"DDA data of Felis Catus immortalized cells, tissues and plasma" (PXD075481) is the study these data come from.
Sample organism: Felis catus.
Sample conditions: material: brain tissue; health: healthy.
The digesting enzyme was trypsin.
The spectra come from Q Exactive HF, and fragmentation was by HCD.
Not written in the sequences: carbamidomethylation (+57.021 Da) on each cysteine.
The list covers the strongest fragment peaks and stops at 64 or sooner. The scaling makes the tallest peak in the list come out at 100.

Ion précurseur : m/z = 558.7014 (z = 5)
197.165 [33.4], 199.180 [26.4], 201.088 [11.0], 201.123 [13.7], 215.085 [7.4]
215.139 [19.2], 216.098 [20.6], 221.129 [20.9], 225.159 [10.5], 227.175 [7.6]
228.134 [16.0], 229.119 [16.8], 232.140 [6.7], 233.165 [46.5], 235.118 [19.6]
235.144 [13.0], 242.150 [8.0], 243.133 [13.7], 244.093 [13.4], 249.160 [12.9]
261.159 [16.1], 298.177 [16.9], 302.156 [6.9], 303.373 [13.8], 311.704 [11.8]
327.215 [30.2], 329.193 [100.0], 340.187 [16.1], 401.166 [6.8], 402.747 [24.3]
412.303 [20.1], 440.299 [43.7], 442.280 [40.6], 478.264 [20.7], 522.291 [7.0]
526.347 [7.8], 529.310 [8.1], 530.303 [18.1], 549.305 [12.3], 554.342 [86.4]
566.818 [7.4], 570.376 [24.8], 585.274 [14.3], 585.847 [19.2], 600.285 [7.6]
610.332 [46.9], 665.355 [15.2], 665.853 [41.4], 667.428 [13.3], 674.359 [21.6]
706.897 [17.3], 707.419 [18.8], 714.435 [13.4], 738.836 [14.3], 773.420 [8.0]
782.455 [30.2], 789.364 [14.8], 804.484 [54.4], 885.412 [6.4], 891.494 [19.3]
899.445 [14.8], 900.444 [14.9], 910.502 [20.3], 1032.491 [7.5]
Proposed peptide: RLGLNLDQWMTIQSAEQPHKIPGR selected as M+1 (prob. 0.90)
Mods: none | Calculated mass: 2787.4603 Da | Intensity explained: 60% | From protein: NADH dehydrogenase [ubiquinone] iron-sulfur protein 5 (NDUFS5, A0ABI8AEE7) | Taxon: Felis catus | Neutral mass: 2788.471 Da (M+1 peak) | Order not fixed by the main ion series: R1-G3, W9-I12, A15-Q17, P18-H19, G23-R24
Ions assigned:
329.193,y3
554.342,b5
804.484,y7
610.332,y11^2
440.299,b4
665.853,y12-17^2
442.280,y4
782.455,b7
327.215,b3
570.376,y5
402.747,y7^2
674.359,y12^2
216.098,int QS
910.502,b8
412.303,a4
235.118,int PH
215.139,int TI
229.119,int LD
228.134,int LN
665.355,y12-18^2
201.123,int LD-28
244.093,int DQ
667.428,b6
201.088,int AE
242.150,int IQ
526.347,a5
566.818,y10^2
522.291,y9-18^2
232.140,y2